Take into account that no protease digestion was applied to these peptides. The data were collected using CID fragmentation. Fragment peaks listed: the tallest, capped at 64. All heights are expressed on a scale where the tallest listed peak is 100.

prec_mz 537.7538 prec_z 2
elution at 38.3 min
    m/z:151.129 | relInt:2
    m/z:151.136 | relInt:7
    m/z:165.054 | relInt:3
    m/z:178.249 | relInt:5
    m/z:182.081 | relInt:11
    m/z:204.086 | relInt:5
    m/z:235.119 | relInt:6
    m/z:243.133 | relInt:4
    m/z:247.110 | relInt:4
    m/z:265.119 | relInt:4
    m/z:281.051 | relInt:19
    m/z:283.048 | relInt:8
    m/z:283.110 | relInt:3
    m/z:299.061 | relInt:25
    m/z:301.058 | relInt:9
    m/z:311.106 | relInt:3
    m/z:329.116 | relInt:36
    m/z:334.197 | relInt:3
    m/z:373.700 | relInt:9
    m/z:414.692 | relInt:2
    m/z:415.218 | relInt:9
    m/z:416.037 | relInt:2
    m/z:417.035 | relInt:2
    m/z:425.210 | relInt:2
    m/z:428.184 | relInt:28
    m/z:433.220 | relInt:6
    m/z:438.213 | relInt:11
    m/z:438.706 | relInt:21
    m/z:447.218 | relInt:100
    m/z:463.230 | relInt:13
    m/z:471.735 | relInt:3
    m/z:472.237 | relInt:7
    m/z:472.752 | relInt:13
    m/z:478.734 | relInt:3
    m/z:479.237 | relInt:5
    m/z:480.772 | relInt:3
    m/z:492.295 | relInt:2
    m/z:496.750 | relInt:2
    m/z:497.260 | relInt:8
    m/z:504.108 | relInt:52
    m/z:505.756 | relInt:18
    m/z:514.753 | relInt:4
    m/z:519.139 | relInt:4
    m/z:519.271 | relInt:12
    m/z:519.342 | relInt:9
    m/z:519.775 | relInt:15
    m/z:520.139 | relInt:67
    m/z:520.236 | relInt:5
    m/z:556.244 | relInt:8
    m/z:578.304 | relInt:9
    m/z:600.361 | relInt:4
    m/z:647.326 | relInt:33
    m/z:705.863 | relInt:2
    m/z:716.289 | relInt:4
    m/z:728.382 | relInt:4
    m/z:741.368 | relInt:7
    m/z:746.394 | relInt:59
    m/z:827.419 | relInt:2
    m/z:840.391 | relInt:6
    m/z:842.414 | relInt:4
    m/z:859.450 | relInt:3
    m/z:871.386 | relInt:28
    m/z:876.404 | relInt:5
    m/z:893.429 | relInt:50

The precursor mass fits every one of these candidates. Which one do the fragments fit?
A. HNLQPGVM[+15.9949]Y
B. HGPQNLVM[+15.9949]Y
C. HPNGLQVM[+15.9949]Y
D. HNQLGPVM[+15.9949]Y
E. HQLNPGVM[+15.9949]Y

C, HPNGLQVM[+15.9949]Y.

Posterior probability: 99%
Fragment assignments: 182.081 y1, 235.119 b2, 247.110 int(VM[+15.9949]), 265.119 y2-CH4SO, 311.106 y2-H2O, 329.116 y2, 373.700 b7^2+, 428.184 y3, 438.213 b8-H2O^2+, 438.706 b8-NH3^2+, 447.218 b8^2+, 505.756 precursor-CH4SO^2+, 519.271 b5, 556.244 y4, 647.326 b6, 728.382 b7-H2O, 746.394 b7, 840.391 y7, 876.404 b8-NH3, 893.429 b8